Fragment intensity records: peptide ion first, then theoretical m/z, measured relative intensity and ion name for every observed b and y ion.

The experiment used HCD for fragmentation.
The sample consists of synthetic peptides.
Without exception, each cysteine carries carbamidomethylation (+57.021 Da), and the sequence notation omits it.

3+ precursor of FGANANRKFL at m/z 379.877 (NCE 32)
132.102	29	y1+
205.097	37	b2+
279.170	38	y2+
374.727	17	y6++
430.230	46	b8++
431.748	42	y7++
467.267	11	y8++
495.778	51	y9++
563.366	10	y4+
677.409	73	y5+
748.446	100	y6+
862.489	93	y7+

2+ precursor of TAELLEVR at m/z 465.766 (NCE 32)
173.092	85	b2+
175.119	18	y1+
258.661	4	y4++
274.187	54	y2+
302.135	32	b3+
315.203	1	y5++
403.230	33	y3+
415.219	4	b4+
516.314	62	y4+
629.398	69	y5+
758.441	100	y6+
829.478	16	y7+

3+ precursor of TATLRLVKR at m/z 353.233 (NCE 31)
173.092	11	b2+
175.119	24	y1+
303.214	2	y2+
336.237	4	y5++
392.779	12	y6++
402.282	2	y3+
443.303	100	y7++
478.822	71	y8++
515.366	6	y4+

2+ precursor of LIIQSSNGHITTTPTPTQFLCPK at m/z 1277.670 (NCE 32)
147.113	13	y1+
227.175	40	b2+
244.166	90	y2+
340.259	10	b3+
404.196	83	y3+
468.318	7	b4+
517.280	27	y4+
555.350	7	b5+
664.349	27	y5+
792.407	13	y6+
813.446	13	b8+
871.451	7	y15++
893.455	7	y7+
950.505	80	b9+
990.508	63	y8+
1000.499	7	y18++
1019.534	7	b19++
1044.015	17	y19++
1063.589	63	b10+
1076.076	7	b20++
1091.555	10	y9+
1108.044	13	y20++
1164.637	40	b11+
1188.608	100	y10+
1265.685	13	b12+
1289.656	40	y11+
1366.733	37	b13+
1390.703	30	y12+
1491.751	83	y13+
1564.833	30	b15+
1604.835	33	y14+
1741.894	10	y15+
1798.916	13	y16+
1912.959	7	y17+

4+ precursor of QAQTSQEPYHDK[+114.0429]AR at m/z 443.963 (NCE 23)
200.103	2	b2+
328.162	3	b3+
334.170	11	y7+++
370.694	6	y5++
419.871	3	y9+++
429.209	11	b4+
448.881	2	y10+++
452.225	4	y6++
482.564	2	y11+++
488.294	2	y3+
500.752	100	y7++
516.241	5	b5+
565.273	26	y8++
603.321	4	y4+
629.302	26	y9++
644.300	6	b6+
672.818	6	y10++
723.342	2	y11++
740.380	4	y5+
903.443	1	y6+
1000.496	3	y7+

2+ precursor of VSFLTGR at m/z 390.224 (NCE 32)
175.119	16	y1+
187.108	19	b2+
232.140	9	y2+
333.188	54	y3+
446.272	65	y4+
593.341	86	y5+
680.373	100	y6+